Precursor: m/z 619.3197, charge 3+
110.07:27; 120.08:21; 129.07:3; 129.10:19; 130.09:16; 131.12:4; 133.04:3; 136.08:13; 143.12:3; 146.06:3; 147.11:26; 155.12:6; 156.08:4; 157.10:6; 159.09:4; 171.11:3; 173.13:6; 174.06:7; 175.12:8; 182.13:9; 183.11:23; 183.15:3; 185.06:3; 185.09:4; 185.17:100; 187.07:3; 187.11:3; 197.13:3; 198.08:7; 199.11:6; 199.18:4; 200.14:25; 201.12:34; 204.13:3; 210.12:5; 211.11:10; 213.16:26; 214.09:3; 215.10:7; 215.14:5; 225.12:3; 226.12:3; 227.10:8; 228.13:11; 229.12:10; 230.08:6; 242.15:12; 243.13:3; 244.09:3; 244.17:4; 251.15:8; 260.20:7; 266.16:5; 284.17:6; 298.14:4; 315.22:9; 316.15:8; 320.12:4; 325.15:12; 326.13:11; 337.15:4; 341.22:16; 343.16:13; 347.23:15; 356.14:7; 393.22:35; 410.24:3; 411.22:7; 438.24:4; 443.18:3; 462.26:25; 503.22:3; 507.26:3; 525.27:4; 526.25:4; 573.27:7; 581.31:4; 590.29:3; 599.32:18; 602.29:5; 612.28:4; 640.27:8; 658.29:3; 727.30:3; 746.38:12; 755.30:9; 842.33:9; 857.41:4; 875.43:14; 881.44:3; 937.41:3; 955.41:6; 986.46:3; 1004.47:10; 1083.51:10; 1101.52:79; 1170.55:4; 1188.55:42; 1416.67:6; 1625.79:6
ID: VIQVDISPEEFHN(+0.98)SIK (confident, 99%)
Molecular formula: C83H130N20O28; Calculated mass: 1854.9363 Da; Intensity explained: 70%; Backbone bonds with an ion: 13 of 15; Neutral mass: 1854.937 Da; Order taken from the database: V1-I2, D5-I6
Fragment matches:
185.17  a(2)
1101.52  y(9)
1188.55  y(10)
201.12  IS internal
110.07  immonium H
213.16  b(2)
147.11  y(1)
200.14  QV-CO internal
462.26  y(4)
183.11  IS-H2O internal
120.08  immonium F
129.10  y(1)-H2O
599.32  y(5)
130.09  y(1)-NH3
341.22  b(3)
347.23  y(3)
875.43  y(7)
343.16  QVD internal
746.38  y(6)
242.15  IQ internal
228.13  QV internal
1083.51  y(9)-H2O
1004.47  y(8)
229.12  DI internal
755.30  PEEFHN(+0.98) internal
640.27  PEEFH internal
227.10  PE internal
316.15  DIS internal
356.14  PEE internal
215.10  VD internal
260.20  y(2)
199.11  PE-CO internal
173.13  IS-CO internal
1625.79  y(14)-H2O
1416.67  y(12)
157.10  SP-CO internal
298.14  DIS-H2O internal
185.09  SP internal
857.41  y(7)-H2O
581.31  y(5)-H2O
1170.55  y(10)-H2O
187.11  VD-CO internal
443.18  SPEE internal
986.46  y(8)-H2O
503.22  PEEF internal

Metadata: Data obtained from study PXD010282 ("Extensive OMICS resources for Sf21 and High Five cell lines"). The study covers Spodoptera frugiperda and Trichoplusia ni. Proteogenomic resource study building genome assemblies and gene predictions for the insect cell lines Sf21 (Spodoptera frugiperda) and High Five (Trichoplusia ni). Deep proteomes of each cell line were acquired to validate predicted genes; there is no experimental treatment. Digestion enzyme: trypsin. Fragment m/z values are singly charged equivalents where a charge could be assigned, and as recorded otherwise.